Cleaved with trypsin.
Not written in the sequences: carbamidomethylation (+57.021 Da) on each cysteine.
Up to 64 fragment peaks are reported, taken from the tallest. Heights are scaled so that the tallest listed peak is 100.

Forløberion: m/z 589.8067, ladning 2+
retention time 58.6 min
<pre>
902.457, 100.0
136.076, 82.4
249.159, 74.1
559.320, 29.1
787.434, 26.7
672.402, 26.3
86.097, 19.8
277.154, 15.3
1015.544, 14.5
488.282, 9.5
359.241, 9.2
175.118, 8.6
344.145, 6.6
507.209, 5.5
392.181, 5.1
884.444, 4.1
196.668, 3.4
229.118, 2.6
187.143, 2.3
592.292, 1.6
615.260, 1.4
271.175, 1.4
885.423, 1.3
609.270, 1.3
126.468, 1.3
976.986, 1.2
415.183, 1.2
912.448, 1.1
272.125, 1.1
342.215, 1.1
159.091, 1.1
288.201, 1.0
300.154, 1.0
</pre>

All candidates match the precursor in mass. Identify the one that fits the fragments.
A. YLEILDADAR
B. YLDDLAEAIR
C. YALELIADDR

B, peptide YLDDLAEAIR. Matching b and y ions: 4 for A, 12 for B and 2 for C.

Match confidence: 99%
What each peak is: {"imm L/I": 86.097, "imm Y": 136.076, "y1": 175.118, "LD internal": 229.118, "a2": 249.159, "y2-NH3": 271.175, "AEA internal": 272.125, "b2": 277.154, "y2": 288.201, "DLA internal": 300.154, "y3-NH3": 342.215, "LDD internal": 344.145, "y3": 359.241, "b3": 392.181, "DDLA internal": 415.183, "y4": 488.282, "b4": 507.209, "y5": 559.320, "y6": 672.402, "y7": 787.434, "y8-H2O": 884.444, "y8-NH3": 885.423, "y8": 902.457, "y9": 1015.544}